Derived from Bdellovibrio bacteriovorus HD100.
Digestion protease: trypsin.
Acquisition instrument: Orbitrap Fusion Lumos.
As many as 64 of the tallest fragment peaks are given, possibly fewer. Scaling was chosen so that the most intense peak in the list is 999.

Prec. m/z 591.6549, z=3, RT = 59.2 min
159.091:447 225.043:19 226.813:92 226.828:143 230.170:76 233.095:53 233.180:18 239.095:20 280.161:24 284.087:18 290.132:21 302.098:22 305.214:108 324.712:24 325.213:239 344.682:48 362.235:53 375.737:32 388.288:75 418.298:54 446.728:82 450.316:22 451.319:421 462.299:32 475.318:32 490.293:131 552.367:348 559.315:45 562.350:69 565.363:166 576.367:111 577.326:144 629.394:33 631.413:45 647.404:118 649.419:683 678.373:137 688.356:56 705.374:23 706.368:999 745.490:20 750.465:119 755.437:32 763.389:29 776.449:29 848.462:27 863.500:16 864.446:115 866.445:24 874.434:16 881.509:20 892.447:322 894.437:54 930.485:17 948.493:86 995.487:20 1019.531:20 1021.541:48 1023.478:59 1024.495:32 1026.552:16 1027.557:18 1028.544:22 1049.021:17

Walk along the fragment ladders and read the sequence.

The precursor appears at m/z 591.6549 with charge 3+; its neutral mass is 1771.943 Da.

Beginning at water plus a proton (19.018), read the y ions from the C-terminus:
y1 451.319: +432.301 = K(+304.21)
y2 552.367: +101.048 = T
y3 649.419: +97.052 = P
y4 750.465: +101.046 = T
y5 881.509: +131.044 = M
End of the y ladder to MH+: 891.44 = an open gap

b series, reading in from the N-terminus, initial value a proton (1.007):
b1 362.235: +361.228 = G with the terminal +304.21
b2 490.293: +128.058 = Q
b3 577.326: +87.033 = S
b4 706.368: +129.042 = E
b5 892.447: +186.079 = W
b6 1023.478: +131.031 = M

The sequence assigned to this spectrum is [+304.2071]-GQSEWMTPTK[+304.2071], and its computed mass is 1771.942 Da.

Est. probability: 0.99
Interpreted peaks:
- 706.368: b4
- 649.419: y3
- 159.091: imm(W)
- 451.319: y1
- 552.367: y2
- 892.447: b5
- 325.213: y3++
- 577.326: b3
- 678.373: a4
- 490.293: b2
- 750.465: y4
- 305.214: whole tag
- 1023.478: b6
- 688.356: b4-H2O
- 233.095: internal MT
- 362.235: b1
- 559.315: b3-H2O
- 631.413: y3-H2O
- 375.737: y4++
- 462.299: a2
- 881.509: y5
- 995.487: a6
- 874.434: b5-H2O
- 863.500: y5-H2O